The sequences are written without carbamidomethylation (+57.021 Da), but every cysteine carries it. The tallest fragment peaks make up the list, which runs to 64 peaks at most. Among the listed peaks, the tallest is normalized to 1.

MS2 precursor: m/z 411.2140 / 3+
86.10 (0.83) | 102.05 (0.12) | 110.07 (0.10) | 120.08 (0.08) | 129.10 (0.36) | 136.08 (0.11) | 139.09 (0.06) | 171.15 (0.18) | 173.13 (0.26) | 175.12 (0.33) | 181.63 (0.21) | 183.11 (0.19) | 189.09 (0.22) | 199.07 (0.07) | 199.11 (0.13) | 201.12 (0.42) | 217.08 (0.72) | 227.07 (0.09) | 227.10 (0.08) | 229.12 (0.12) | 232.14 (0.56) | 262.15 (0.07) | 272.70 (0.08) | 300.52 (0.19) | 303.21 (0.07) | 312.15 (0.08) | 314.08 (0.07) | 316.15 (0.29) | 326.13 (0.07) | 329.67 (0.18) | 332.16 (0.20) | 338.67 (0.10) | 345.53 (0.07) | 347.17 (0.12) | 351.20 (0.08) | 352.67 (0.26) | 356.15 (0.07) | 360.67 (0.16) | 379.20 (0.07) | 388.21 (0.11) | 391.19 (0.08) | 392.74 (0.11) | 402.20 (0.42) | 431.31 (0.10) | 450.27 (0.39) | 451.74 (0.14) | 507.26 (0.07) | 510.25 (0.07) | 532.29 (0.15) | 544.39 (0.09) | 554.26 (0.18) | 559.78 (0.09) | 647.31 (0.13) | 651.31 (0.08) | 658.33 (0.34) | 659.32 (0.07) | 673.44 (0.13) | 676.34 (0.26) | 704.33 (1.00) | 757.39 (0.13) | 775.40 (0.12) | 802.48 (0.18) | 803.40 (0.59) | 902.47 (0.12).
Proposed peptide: LSEVVGS(fo)GKDGR
Reliability: probable, 90%
Elemental formula: C50H86N16O20
Monoisotopic mass: 1230.6204 Da
Precursor error: -0.2 ppm
Cleavages seen: 10 of 11
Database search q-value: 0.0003
Protein: Lipoamide acyltransferase component of branched-chain alpha-keto acid dehydrogenase complex, mitochondrial (Dbt, P53395)
Annotated peaks:
| m/z | ion |
|---|---|
| 175.12 | y1 |
| 232.14 | y2 |
| 347.17 | y3 |
| 532.29 | y5 |
| 647.31 | y6 |
| 704.33 | y7 |
| 352.67 | y7 2+ |
| 803.40 | y8 |
| 402.20 | y8 2+ |
| 902.47 | y9 |
| 451.74 | y9 2+ |
| 559.78 | y11 2+ |
| 201.12 | b2 |
| 507.26 | y10-H2O 2+ |
| 183.11 | b2-H2O |
| 312.15 | b3-H2O |
| 173.13 | a2 |
| 189.09 | int SE-CO |
| 199.07 | int SE-H2O |
| 217.08 | int SE |
| 229.12 | int EV |
| 316.15 | int SEV |
| 86.10 | imm. L/I |
| 102.05 | imm. E |

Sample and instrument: The sample was prepared from Mus musculus. Conditions of this sample: material: keratinocytes; genotype: Cre-inducible TurboID-MAP3K1 transgenic. Digestion of the proteins employed trypsin. Recorded with HCD fragmentation (instrument: Orbitrap Eclipse).